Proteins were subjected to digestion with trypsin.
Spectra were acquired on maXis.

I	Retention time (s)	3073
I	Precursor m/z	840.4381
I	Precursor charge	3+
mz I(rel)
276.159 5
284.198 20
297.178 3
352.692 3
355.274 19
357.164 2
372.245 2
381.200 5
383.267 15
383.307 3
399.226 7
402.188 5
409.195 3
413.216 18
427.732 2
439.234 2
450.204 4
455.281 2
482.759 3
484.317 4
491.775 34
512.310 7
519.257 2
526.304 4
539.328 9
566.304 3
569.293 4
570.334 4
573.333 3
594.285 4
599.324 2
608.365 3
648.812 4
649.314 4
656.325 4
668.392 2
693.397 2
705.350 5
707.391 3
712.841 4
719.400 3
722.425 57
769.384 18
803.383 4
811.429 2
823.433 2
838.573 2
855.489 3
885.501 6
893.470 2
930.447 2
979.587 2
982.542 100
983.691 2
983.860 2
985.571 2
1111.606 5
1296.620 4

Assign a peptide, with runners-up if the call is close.
LGLVEC(+57.02)MNHELLQPYPVLHEK
Assignment confidence: 99%
Could also be: none in contention

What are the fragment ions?
276.159  y2+
284.198  b3+
355.274  a4+
383.267  b4+
399.226  internal-GLVE
413.216  y3+
484.317  a5+
491.775  y8++
512.310  b5+
526.304  y4+
570.334  internal-PYPVL
648.812  b11++
649.314  b11++ iso1
705.350  b12++
707.391  internal-PYPVLH
722.425  y6+
769.384  b13++
803.383  b7+
982.542  y8+
1296.620  b11+

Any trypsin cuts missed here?
Missed cleavages: none.